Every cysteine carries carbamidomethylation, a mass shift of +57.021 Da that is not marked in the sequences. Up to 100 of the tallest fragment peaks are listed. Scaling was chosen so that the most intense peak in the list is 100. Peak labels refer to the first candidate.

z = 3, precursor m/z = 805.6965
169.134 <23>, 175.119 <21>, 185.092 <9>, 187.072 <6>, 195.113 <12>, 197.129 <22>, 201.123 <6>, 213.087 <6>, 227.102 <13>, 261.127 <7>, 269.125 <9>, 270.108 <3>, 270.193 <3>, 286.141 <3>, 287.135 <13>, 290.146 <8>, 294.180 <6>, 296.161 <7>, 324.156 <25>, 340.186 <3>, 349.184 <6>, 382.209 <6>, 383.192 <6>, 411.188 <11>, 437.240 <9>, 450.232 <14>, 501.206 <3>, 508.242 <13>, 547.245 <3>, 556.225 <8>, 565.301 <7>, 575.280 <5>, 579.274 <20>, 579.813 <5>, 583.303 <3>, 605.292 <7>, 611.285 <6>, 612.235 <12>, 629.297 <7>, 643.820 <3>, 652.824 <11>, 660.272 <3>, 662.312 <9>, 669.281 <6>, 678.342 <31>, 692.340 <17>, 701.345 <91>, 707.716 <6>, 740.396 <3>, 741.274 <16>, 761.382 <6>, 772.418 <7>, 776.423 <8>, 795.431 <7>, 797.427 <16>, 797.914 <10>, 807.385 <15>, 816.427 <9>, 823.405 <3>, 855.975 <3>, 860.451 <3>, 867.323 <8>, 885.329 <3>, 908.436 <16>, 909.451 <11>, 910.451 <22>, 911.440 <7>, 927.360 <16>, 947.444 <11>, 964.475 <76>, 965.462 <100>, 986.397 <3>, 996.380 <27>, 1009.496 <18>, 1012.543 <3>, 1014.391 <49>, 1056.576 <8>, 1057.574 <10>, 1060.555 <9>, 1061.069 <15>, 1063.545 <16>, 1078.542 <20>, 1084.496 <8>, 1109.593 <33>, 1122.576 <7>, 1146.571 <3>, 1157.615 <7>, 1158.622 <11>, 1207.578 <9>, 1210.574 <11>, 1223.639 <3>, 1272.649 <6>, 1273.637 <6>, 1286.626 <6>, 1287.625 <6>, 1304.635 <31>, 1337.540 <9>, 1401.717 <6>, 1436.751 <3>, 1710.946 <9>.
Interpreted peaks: 175.119 is y1 +R; 349.184 is y3 +SS; 450.232 is y4 +T; 579.274 is y5 +E; 678.342 is y6 +V; 807.385 is y7 +E; 908.436 is y8 +T; 965.462 is y9 +G; 1078.542 is y10 +L; 1207.578 is y11 +E; 1304.635 is y12 +P; 652.824 is y12^2; 701.345 is y13^2 +P; 612.235 is b6; 741.274 is b7 +E; 927.360 is b8 +W; 1014.391 is b9 +S; 556.225 is b10^2 +P; 1337.540 is b12 +PE; 669.281 is b12^2; 947.444 is y9-H2O; 1286.626 is y12-H2O; 1287.625 is y12-NH3; 643.820 is y12-H2O^2; 692.340 is y13-H2O^2; 996.380 is b9-H2O; 660.272 is b12-H2O^2; 986.397 is a9; 185.092 is int. SP; 195.113 is int. PP; 227.102 is int. PE; 324.156 is int. PPE; 340.186 is int. PEL; 411.188 is int. SPPE; 437.240 is int. PPEL
Best candidate: GSDSHQEWSPPELGTEVETSSR - near certain
Mods: none | Precursor error: +2.3 ppm | Matched intensity: 52% | Bonds covered: 15 of 21 | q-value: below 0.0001 | Precursor neutral mass: 2414.068 Da | Stretches of unproven order: G1-Q6

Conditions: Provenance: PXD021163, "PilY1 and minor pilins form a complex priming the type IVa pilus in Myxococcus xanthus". Species of origin: Myxococcus xanthus DK 1622. Experimental condition: strain: DK1622 derivative. For digestion, trypsin was used. Spectrometer: Q Exactive.